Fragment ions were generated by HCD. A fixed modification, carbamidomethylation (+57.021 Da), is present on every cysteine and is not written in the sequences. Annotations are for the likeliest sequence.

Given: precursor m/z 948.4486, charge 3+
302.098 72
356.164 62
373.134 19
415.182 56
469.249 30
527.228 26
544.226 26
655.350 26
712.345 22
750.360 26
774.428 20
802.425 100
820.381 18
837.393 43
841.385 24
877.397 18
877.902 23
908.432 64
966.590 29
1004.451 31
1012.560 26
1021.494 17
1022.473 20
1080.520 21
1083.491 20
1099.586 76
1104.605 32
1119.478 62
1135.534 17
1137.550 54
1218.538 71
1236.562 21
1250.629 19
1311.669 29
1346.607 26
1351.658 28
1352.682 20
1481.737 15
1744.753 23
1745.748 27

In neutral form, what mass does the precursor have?
The calculation (m/z − 1.00728) × 3 returns 2842.324 Da.

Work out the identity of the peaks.
712.345 -> y5; 841.385 -> y6; 1004.451 -> y7; 1119.478 -> y8; 1218.538 -> y9; 1346.607 -> y10; 1744.753 -> y13; 655.350 -> b6; 802.425 -> b7; 1012.560 -> b9; 1099.586 -> b10; 1311.669 -> b12; 774.428 -> a7; 527.228 -> internal PDWQ; 1745.748 -> y13 isotope

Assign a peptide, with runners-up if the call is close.
RGQELAFPLSPDWQVDYESYTWR
ID confidence: confident
Alternative assignments: none close

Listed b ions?
b6, b7, b9, b10 and b12.

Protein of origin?
Elongation factor 1-gamma (EEF1G, P26641), residues 378 to 400.

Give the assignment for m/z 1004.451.
m/z 1004.451 is assigned as y7, that is, the last 7 residues (YESYTWR), charge 1+.